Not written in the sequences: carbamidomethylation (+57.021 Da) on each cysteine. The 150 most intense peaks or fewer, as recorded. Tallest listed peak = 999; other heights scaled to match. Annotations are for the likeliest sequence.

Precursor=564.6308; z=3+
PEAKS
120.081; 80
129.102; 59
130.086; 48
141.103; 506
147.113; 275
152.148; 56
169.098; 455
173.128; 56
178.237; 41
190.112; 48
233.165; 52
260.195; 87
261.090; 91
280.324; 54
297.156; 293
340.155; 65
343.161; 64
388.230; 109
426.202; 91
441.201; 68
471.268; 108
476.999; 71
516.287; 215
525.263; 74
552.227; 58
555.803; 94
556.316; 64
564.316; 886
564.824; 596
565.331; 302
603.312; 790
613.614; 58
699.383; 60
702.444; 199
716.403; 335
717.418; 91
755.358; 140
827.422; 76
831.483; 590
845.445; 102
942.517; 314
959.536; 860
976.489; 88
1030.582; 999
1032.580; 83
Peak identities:
388.230,y(3)
516.287,y(4)
845.445,y(7)
603.312,b(5)
716.403,b(6)
976.489,b(8)
233.165,a(2)
343.161,int. NEV
120.081,imm F
Assignment: LFNEVLMEISQNVR
Confidence: good
Alternative assignments: -
Molecular formula: C74H122N20O23S; Intensity explained: 19%; Backbone bonds with an ion: 6 of 13; Species: Trichoplusia ni; Order not shown by the fragments: L1-V5, I9-S10, N12-R14

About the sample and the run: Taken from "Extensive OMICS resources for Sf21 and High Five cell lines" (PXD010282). The study covers Spodoptera frugiperda and Trichoplusia ni. Experimental condition: strain: High Five; material: cells; extract: tryptic peptides, high pH reversed-phase prefractionated; method: MaxQuant Andromeda peak list, HCD FTMS. The digestion used trypsin. The software merged each recognised isotope cluster into one peak at charge 1.